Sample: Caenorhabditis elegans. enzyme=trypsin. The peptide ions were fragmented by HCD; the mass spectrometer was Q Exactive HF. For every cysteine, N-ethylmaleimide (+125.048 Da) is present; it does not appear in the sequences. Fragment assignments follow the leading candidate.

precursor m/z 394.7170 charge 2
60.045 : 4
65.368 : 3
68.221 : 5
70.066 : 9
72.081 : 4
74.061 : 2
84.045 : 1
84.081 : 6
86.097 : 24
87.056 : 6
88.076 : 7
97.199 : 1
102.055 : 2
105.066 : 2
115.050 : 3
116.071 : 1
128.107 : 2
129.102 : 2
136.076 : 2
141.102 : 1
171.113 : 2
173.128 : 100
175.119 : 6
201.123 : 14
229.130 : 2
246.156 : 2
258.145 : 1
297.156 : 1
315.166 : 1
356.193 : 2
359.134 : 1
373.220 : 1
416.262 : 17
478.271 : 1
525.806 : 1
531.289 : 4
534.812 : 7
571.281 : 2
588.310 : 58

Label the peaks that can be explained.
175.119 [y_1 +R] | 246.156 [y_2 +A] | 416.262 [y_4 +GI] | 531.289 [y_5 +D] | 588.310 [y_6 +G] | 201.123 [b_2 +SI] | 258.145 [b_3 +G] | 229.130 [y_2-NH3] | 571.281 [y_6-NH3] | 60.045 [a_1] | 173.128 [a_2] | 171.113 [int(IG)] | 86.097 [L/I immonium]

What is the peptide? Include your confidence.
SIGDGIAR
ID confidence: good

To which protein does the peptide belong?
ATP synthase subunit alpha, mitochondrial (atp-1, Q9XXK1), residues 61 to 68.

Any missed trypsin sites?
No, none.

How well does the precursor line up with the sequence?
Calculated m/z 394.7167 implies an error of +0.8 ppm.

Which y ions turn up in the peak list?
y1, y2, y4, y5 and y6.